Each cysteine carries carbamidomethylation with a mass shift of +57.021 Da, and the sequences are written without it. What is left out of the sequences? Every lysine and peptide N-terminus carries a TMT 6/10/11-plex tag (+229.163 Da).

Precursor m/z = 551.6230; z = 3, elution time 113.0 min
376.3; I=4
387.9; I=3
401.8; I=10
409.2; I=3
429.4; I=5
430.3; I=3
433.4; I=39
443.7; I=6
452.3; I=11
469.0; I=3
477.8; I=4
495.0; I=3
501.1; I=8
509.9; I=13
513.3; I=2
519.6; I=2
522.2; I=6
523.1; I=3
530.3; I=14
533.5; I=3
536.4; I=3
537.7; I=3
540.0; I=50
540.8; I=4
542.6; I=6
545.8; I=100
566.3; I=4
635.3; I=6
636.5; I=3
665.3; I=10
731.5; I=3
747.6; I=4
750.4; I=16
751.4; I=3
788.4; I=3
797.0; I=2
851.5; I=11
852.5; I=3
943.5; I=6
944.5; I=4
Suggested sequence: AYSNHTDIISFR
Assignment confidence: 0.99
Formula: C71[13C]4H114N19[15N]O22 | Monoisotopic mass: 1651.8521 Da | Error: -3.0 ppm | Backbone bonds with an ion: 6 of 11 | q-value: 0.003 | Protein match: Alanine--glyoxylate aminotransferase 2, mitochondrial (Agxt2, Q64565) | Protein positions: 181-192 | Observed mass: 1651.847 Da
Labelled peaks: b5^2+ = 401.8, y3 = 409.2, b6^2+ = 452.3, b7^2+ = 509.9, y4 = 522.2, y4 13C = 523.1, p-H2O^3+ = 545.8, b8^2+ = 566.3, y5 = 635.3, y5 13C = 636.5, b4 = 665.3, y6 = 750.4, y6 13C = 751.4, y7 = 851.5, y7 13C = 852.5

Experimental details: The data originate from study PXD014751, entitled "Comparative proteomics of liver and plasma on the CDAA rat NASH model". Species: Rattus norvegicus. Sample conditions: strain: Han Wistar (RjHan:WI); time: 12 weeks on diet; diet: CDAA and CSAA animals mixed in one TMT plex. Digestion: trypsin. Setup: Orbitrap Fusion Lumos, CID. Low-resolution MS/MS; allow 0.5 m/z on fragment masses.